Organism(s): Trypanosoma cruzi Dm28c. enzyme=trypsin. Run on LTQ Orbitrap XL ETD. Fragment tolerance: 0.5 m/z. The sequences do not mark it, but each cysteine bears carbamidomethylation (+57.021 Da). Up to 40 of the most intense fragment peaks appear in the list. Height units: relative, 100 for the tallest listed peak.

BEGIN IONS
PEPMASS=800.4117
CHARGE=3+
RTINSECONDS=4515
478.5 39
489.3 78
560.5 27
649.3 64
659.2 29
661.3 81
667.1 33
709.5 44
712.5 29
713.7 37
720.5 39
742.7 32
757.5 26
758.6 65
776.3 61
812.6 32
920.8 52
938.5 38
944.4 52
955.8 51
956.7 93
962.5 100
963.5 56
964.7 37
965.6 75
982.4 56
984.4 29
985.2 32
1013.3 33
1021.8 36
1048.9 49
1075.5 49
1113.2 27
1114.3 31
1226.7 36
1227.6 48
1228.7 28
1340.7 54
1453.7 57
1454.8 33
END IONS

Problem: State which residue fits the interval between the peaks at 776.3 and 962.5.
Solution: The match is tryptophan (W): gap 186.2, residue mass 186.1.

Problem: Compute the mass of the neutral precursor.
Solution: 2398.213 Da = 3 × (m/z − 1.00728).

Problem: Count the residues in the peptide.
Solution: It contains 21 residues.

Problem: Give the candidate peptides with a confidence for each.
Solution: DLELNGQLVTLQIWDTAGQER
Assignment confidence: 0.99

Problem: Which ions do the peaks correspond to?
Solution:
y4+	489.3
y6+ +TA	661.3
y7+ +D	776.3
y8+ +W	962.5
y9+ +I	1075.5
y11++ +LQ	659.2
y12++ +T	709.5
y18++	1021.8
b9+	982.4
b14++	812.6
b16++ +DT	920.8
b18++ +AG	984.4
b19++ +Q	1048.9
b20++ +E	1113.2
y8+ 13C	963.5

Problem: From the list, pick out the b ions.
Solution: b9, b14, b16, b18, b19 and b20.